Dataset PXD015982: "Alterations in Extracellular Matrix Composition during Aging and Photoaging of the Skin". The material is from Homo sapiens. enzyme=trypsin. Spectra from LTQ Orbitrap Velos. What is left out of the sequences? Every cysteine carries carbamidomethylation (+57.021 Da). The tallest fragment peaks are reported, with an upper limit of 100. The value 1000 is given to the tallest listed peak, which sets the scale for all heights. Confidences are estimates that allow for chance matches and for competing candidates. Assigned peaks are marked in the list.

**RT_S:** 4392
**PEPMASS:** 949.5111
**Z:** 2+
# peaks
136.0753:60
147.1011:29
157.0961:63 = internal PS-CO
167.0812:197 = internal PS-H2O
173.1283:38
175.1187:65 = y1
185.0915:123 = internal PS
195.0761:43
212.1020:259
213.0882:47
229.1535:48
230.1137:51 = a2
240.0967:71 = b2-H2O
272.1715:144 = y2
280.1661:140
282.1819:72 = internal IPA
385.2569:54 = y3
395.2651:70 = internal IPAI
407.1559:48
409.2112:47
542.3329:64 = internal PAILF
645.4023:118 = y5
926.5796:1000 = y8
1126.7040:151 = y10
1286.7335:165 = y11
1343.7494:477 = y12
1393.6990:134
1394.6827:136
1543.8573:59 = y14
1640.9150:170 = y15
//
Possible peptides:
1. QEPSLGCSIPAILFLPR: high, 99%
Mods: only the fixed ones
Calculated monoisotopic mass: 1897.0132 Da
Cleavages seen: 10 of 16
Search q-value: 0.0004
Source protein: C-C motif chemokine 21 (CCL21, O00585)
Organism: Homo sapiens